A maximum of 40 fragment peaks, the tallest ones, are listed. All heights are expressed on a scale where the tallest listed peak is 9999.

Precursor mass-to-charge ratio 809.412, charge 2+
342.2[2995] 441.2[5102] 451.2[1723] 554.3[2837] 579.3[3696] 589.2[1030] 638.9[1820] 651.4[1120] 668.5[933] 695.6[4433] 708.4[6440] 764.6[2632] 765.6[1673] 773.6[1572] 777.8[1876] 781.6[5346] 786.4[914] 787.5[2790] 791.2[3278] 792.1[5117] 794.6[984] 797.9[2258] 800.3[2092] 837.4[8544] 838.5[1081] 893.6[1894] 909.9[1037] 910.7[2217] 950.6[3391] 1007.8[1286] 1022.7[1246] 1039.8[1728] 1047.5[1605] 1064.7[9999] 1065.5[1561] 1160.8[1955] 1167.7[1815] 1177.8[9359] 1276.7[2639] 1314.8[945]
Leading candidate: DILVLNLEEQM(ox)ER
Confidence: 0.99
Mods: oxidation on M11
Elemental formula: C68H116N18O25S
Calculated mass: 1616.8080 Da
Matched intensity: 79%
Cleavages seen: 10 of 12
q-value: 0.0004
Protein match: Alpha-1,4 glucan phosphorylase (SAMN02745229_03472, A0A1M6D8T3)
Position in protein: 8-20
Protein's organism: Butyrivibrio fibrisolvens
Neutral mass: 1616.809 Da
Fragment ions: {"1064.7": "y8", "1177.8": "y9", "837.4": "y6", "708.4": "y5", "781.6": "b7", "441.2": "b4", "695.6": "y11²⁺", "579.3": "y4", "950.6": "y7", "342.2": "b3", "554.3": "b5", "1276.7": "y10", "764.6": "b7-NH3", "910.7": "b8", "800.3": "prec-H2O²⁺", "893.6": "b8-NH3", "638.9": "y10²⁺", "1167.7": "b10", "1039.8": "b9", "451.2": "y3", "765.6": "b7-NH3 isotope", "1047.5": "y8-NH3", "1065.5": "y8 isotope", "1022.7": "b9-NH3", "651.4": "b6-NH3", "838.5": "y6 isotope", "1314.8": "b11", "668.5": "b6"}

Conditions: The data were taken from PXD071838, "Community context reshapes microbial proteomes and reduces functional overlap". The sample was digested using trypsin. How were the ions fragmented? By CID. The fragment scans are low resolution (about ±0.5 m/z).